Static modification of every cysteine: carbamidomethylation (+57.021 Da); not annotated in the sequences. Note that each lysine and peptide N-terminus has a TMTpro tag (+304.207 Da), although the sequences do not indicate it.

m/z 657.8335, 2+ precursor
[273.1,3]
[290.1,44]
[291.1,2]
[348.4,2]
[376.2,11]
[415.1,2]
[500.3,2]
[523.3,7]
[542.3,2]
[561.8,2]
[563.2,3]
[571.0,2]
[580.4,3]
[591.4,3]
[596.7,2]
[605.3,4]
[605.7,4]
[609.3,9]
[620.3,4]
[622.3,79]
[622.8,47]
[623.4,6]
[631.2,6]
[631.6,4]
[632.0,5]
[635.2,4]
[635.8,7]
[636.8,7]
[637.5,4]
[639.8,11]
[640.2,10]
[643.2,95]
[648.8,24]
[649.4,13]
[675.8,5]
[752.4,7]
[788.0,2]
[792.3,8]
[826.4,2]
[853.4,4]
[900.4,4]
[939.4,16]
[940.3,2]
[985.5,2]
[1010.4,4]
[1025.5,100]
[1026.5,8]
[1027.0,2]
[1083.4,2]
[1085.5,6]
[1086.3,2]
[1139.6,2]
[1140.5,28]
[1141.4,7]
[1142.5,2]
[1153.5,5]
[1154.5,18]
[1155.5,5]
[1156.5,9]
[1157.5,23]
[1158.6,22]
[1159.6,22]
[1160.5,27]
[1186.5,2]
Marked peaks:
m/z 290.1: y2
m/z 376.2: b1
m/z 523.3: b2
m/z 563.2: y5
m/z 580.4: b3
m/z 648.8: prec-H2O++
m/z 752.4: b5
m/z 792.3: y8
m/z 853.4: b6
m/z 939.4: y9
m/z 940.3: y9 13C
m/z 1025.5: b8
m/z 1026.5: b8 13C
m/z 1140.5: b9
m/z 1141.4: b9 13C
Peptide matches:
* AFGATTGDDR [99%]
Modifications: only the fixed ones | Molecular formula: C49[13C]7H88N14[15N]2O20 | Calculated mass: 1313.6536 Da | Precursor error: -0.9 ppm | Matched intensity: 35% | Bonds covered: 7 of 9 | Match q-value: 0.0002 | Source protein: Acetyltransferase (KY5_5843, A0A291QGN0) | Protein's organism: Streptomyces formicae | Observed mass: 1313.652 Da

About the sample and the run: The sample analysed here came from Streptomyces formicae. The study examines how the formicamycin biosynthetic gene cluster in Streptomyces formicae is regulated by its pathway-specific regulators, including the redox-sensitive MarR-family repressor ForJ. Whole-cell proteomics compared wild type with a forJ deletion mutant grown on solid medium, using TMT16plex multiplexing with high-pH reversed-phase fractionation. Experimental condition: material: whole-cell biomass; medium: SFM agar; time: 5 days growth. Proteolysis: trypsin. These are CID spectra acquired on Orbitrap Eclipse. Expect fragment mass errors of up to 0.5 m/z.